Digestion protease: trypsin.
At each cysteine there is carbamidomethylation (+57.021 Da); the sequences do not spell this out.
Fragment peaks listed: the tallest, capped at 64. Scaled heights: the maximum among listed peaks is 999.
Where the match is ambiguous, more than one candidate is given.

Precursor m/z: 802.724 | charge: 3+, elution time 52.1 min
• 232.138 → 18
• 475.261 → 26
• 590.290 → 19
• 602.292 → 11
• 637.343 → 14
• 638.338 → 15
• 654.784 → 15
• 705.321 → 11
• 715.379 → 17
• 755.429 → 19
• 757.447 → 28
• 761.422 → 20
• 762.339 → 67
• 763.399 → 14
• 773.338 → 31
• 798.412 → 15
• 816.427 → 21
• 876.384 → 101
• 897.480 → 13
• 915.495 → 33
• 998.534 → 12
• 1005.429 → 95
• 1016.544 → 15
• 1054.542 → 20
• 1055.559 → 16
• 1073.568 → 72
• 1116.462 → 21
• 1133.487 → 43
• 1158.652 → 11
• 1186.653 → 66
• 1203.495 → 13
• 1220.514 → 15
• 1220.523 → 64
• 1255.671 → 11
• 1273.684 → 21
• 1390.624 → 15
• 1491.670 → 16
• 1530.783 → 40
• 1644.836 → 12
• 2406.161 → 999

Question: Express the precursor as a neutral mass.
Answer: 2405.150 Da, i.e. (m/z − 1.00728) × 3.

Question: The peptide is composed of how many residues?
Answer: It has 23 residues.

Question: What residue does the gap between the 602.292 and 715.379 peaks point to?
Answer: It works out to 113.087, which fits leucine or isoleucine (L/I) (residue mass 113.084).

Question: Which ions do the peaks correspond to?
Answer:
  232.138 y2+ +GR
  475.261 y5+ +GSV
  590.290 y6+ +D
  705.321 y7+ +D
  762.339 y8+ +G
  876.384 y9+ +N
  1005.429 y10+ +E
  1133.487 y11+ +Q
  1220.514 y12+ +S
  1390.624 y14+ +GL
  1491.670 y15+ +T
  602.292 b5+
  715.379 b6+ +L
  816.427 b7+ +T
  915.495 b8+ +V
  1016.544 b9+ +T
  1073.568 b10+ +G
  1186.653 b11+ +L
  1273.684 b12+ +S
  637.343 b12++
  1530.783 b14+ +QE
  1644.836 b15+ +N
  1116.462 y11-NH3+
  1203.495 y12-NH3+
  798.412 b7-H2O+
  897.480 b8-H2O+
  998.534 b9-H2O+
  1055.559 b10-H2O+
  1255.671 b12-H2O+
  1158.652 a11+
  2406.161 prec+

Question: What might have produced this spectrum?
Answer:
1. ITSHYLTVTGLSQENGDDGSVGR | firm

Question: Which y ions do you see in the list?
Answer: y2, y5, y6, y7, y8, y9, y10, y11, y12, y14 and y15.

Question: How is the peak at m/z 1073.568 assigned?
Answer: Peak at m/z 1073.568, assigned b10+: the first 10 residues (ITSHYLTVTG), charge 1+.